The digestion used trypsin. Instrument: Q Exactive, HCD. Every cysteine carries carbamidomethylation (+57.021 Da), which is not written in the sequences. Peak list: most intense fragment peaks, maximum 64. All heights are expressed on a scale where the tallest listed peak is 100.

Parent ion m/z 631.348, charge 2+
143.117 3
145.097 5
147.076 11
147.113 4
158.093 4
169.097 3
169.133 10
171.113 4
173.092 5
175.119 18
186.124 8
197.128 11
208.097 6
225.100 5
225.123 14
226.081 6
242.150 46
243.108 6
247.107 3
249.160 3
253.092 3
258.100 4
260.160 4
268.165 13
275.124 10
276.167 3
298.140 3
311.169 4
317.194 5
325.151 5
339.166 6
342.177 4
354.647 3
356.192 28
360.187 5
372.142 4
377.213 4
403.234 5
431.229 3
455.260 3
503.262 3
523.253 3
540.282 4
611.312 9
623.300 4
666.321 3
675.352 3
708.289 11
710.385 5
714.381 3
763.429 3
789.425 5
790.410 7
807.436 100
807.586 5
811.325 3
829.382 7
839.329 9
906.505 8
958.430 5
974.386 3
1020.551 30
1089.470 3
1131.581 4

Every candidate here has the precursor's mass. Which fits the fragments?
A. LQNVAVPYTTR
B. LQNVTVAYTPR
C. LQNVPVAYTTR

Option C. For the b and y ions, the match counts are 10 for A, 7 for B and 12 for C.

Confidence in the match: 99%
Interpreted peaks: 143.117 (int VA-CO), 158.093 (y1-NH3), 169.133 (int VP-CO), 171.113 (int VA), 175.119 (y1), 197.128 (int VP), 225.123 (b2-NH3), 242.150 (b2), 243.108 (int QN), 268.165 (int PVA), 276.167 (y2), 311.169 (int NVP), 339.166 (b3-NH3), 342.177 (int QNV), 356.192 (b3), 360.187 (y3-NH3), 377.213 (y3), 431.229 (int PVAY), 455.260 (b4), 523.253 (y4-NH3), 540.282 (y4), 611.312 (y5), 710.385 (y6), 789.425 (y7-H2O), 790.410 (y7-NH3), 807.436 (y7), 906.505 (y8), 1020.551 (y9), 1131.581 (y10-NH3)
Likely co-fragmented peptide: TAMEYYADAAR (2+), giving 173.092 (b2), 317.194 (y3), 666.321 (y6), 829.382 (y7), 958.430 (y8), 1089.470 (y9)